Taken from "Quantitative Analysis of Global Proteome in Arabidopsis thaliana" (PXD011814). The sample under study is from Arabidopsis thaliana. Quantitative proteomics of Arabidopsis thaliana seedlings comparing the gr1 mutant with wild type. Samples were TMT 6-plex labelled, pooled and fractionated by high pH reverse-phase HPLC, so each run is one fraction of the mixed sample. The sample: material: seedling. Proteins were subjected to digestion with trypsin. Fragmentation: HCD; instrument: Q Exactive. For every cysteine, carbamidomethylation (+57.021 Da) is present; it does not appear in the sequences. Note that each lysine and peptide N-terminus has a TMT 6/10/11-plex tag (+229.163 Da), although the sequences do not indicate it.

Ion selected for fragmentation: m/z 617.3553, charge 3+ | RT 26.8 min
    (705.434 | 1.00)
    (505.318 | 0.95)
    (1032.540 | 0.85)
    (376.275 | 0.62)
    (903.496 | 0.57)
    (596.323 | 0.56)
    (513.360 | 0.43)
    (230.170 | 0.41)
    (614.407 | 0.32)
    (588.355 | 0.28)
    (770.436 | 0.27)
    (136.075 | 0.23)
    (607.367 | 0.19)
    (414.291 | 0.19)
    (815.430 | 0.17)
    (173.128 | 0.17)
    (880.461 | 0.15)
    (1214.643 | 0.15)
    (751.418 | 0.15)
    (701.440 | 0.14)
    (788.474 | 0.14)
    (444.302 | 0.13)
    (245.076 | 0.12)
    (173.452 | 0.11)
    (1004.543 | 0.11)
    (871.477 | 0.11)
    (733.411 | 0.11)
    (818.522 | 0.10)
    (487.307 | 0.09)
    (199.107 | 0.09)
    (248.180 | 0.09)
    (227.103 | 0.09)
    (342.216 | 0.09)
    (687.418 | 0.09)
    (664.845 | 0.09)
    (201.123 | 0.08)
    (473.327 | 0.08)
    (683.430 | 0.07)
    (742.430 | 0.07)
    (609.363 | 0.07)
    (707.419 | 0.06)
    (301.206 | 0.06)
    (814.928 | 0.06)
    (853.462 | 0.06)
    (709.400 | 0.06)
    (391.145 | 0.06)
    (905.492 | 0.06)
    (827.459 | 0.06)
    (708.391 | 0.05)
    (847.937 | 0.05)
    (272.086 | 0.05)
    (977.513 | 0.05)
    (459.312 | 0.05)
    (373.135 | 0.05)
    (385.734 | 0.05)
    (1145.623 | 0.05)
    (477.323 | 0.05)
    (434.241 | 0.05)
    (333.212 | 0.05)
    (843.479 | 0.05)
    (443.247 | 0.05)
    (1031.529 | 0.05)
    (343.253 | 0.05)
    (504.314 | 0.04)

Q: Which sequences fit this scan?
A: ALVTSSDEISLEK (prob. 99%)

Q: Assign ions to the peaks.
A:
y1: 376.275
y2: 505.318
y4: 705.434
y5: 818.522
b1: 301.206
b2: 414.291
b3: 513.360
b4: 614.407
b5: 701.440
b6: 788.474
b7: 903.496
b8: 1032.540
b9: 1145.623
y2-18: 487.307
y4-18: 687.418
b5-18: 683.430
b10-18: 1214.643
a8: 1004.543
int VT-28: 173.128
int VT: 201.123
int DE: 245.076
int TSSD: 391.145
int EISL: 443.247
cleaved tag: 230.170

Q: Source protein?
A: Methylthioalkylmalate synthase 1, chloroplastic (MAM1, Q9FG67), residues 472 to 484 (shared; other genes: 3).

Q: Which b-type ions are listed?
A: b1, b2, b3, b4, b5, b6, b7, b8 and b9.

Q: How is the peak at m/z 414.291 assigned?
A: The peak at m/z 414.291 belongs to b2, i.e. the first 2 residues (AL), charge 1+.